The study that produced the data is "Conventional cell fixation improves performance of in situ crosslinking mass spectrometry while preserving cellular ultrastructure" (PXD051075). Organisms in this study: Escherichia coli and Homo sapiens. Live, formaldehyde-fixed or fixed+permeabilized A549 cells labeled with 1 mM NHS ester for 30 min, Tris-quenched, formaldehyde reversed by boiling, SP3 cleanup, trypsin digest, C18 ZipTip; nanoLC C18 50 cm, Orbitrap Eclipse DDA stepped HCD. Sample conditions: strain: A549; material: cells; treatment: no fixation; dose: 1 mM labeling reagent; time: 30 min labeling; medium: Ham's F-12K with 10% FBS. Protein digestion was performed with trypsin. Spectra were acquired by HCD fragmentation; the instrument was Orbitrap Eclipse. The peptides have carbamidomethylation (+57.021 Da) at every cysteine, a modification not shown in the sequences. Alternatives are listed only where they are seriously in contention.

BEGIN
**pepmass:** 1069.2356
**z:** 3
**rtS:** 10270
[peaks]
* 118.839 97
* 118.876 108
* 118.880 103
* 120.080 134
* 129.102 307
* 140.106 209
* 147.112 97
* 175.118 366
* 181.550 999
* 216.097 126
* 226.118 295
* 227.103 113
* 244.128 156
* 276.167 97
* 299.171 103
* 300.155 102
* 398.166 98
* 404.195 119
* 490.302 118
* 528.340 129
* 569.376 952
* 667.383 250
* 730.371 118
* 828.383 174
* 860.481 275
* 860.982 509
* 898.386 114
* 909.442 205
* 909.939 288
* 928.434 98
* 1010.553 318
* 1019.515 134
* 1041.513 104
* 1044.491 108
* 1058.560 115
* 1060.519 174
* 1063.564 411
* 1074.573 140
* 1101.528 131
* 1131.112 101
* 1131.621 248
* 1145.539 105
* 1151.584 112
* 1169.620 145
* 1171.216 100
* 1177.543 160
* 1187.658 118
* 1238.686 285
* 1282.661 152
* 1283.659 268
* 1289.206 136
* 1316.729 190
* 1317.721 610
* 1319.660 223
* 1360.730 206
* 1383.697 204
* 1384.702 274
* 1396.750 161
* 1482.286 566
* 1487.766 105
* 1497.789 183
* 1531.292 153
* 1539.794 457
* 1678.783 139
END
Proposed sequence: KDGNASGTTLLEALDCILPPTRPTDK(+56.03)PLR, probability 40%; else another sequence or form, probability 60%
Peak assignments: y1 = 175.12 | int. ASG = 216.10 | b2-H2O = 226.12 | b2-NH3 = 227.10 | b2 = 244.13 | int. ALD = 300.16 | b4-NH3 = 398.17 | y4 = 569.38 | y11++ = 667.38 | y14++ = 860.48 | y14++ isotope = 860.98 | b10-NH3 = 928.43 | b11-NH3 = 1041.51 | prec-NH3+++ = 1063.56 | y18++ = 1074.57 | y19++ = 1131.11 | y19++ isotope = 1131.62 | y20++ = 1187.66 | y11-NH3 = 1316.73 | y24++ = 1360.73